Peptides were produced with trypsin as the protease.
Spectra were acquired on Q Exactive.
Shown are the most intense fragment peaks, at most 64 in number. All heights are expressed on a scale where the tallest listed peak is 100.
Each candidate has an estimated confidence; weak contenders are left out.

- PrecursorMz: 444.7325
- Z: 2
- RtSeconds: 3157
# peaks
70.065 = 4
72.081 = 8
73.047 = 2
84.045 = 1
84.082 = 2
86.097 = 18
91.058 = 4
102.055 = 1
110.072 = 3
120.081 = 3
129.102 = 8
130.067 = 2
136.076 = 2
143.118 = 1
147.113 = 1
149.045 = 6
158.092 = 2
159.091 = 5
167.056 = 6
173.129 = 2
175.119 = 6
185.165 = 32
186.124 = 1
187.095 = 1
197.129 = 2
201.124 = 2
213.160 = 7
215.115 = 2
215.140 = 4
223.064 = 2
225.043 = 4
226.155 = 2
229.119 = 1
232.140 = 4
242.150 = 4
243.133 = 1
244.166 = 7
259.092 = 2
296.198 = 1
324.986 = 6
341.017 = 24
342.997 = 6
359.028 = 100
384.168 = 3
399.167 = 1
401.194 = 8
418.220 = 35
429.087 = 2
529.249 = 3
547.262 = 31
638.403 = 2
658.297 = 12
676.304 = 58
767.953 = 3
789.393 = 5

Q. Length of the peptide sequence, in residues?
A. 7 residues.

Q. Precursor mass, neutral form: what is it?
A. Subtract 1.00728 from the m/z and multiply the result by 2: 887.450 Da.

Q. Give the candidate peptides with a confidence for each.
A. VIEEWGR
Chance of being right: 0.99

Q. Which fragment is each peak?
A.
m/z 175.119: y1
m/z 232.140: y2
m/z 418.220: y3
m/z 547.262: y4
m/z 676.304: y5
m/z 789.393: y6
m/z 213.160: b2
m/z 158.092: y1-NH3
m/z 215.115: y2-NH3
m/z 401.194: y3-NH3
m/z 529.249: y4-H2O
m/z 658.297: y5-H2O
m/z 185.165: a2
m/z 215.140: int IE-CO
m/z 243.133: int IE
m/z 259.092: int EE
m/z 72.081: immonium V
m/z 84.045: immonium E-H2O
m/z 86.097: immonium L/I
m/z 102.055: immonium E
m/z 159.091: immonium W

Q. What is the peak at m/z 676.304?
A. The peak at m/z 676.304 is the ion y5, which here means the last 5 residues (EEWGR), charge 1+.

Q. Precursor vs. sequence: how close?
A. +0.4 ppm, based on a calculated m/z of 444.7323.

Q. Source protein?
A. Peroxiredoxin-5, mitochondrial (Prdx5, P99029), residues 129 to 135.